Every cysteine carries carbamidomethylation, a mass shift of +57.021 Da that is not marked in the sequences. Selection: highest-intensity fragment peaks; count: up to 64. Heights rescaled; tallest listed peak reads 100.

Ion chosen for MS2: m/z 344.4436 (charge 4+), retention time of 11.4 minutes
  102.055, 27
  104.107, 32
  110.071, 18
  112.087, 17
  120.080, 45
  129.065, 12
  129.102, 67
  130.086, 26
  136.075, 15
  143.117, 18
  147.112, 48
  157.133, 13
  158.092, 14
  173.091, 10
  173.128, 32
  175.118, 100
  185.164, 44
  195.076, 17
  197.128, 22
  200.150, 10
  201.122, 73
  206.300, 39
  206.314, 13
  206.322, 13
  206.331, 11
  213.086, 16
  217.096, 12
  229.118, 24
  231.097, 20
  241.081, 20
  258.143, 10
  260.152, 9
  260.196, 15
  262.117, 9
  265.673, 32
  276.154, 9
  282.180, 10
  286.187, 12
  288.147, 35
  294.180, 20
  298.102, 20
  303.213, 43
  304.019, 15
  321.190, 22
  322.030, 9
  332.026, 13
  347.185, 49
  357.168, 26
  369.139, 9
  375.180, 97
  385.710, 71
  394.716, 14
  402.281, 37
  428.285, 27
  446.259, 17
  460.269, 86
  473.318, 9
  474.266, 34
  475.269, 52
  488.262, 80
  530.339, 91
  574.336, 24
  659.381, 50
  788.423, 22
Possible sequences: {"RMSLVEEGAVKR": "99%"}
Mods: none; Elemental formula: C57H103N19O18S; Mass error: +0.3 ppm; Intensity explained: 57%; Observed mass: 1373.745 Da; Order taken from the database: R1-M2
Explained peaks: y1 (175.118); y2 (303.213); y3 (402.281); y4 (473.318); y5 (530.339); y5(2+) (265.673); y6 (659.381); y7 (788.423); y7(2+) (394.716); b2 (288.147); b3 (375.180); b4 (488.262); y1-NH3 (158.092); y2-NH3 (286.187); y6-H2O(2+) (321.190); y7-H2O(2+) (385.710); b3-H2O (357.168); a2 (260.152); a3 (347.185); a4 (460.269); GA internal (129.065); SL-CO internal (173.128); SL internal (201.122); VE internal (229.118); imm(E) (102.055); imm(R-NH3) (112.087)

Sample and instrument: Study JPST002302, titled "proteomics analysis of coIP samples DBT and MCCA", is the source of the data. Origin (species): Mus musculus. The sample: treatment: anti-DBT antibody pull-down. The digesting enzyme was trypsin. Acquisition details: instrument Q Exactive, fragmentation HCD.